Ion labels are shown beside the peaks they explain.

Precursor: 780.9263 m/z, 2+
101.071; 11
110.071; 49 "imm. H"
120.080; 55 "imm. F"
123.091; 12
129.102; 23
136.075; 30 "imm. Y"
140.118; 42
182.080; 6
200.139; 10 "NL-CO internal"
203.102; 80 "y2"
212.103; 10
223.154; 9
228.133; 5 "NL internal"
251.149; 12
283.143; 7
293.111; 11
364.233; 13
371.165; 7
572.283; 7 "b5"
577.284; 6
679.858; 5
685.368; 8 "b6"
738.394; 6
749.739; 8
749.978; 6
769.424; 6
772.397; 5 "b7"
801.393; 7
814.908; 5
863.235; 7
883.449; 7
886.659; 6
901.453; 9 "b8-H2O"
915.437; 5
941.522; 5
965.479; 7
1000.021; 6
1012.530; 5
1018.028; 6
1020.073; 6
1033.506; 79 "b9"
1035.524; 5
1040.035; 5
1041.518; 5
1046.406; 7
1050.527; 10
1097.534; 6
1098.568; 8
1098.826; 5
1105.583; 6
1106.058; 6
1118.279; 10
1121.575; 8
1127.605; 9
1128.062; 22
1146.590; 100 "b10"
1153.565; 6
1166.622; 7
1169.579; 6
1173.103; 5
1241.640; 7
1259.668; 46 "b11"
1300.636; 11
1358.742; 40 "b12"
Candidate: ISHYALSFNLLVPS, almost certain
Modifications: none | Chemical formula: C74H113N17O20 | Calculated monoisotopic mass: 1559.8348 Da | Intensity explained: 55% | Backbone bonds with an ion: 7 of 13 | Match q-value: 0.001 | Protein: Tyrosine-protein kinase RYK (RYK, F1MGI6) | Protein's organism: Bos taurus | Measured neutral mass: 1559.838 Da

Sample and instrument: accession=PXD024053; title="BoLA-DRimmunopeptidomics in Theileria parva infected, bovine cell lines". The analysed material came from Bos taurus. Prep note: protease digestion skipped.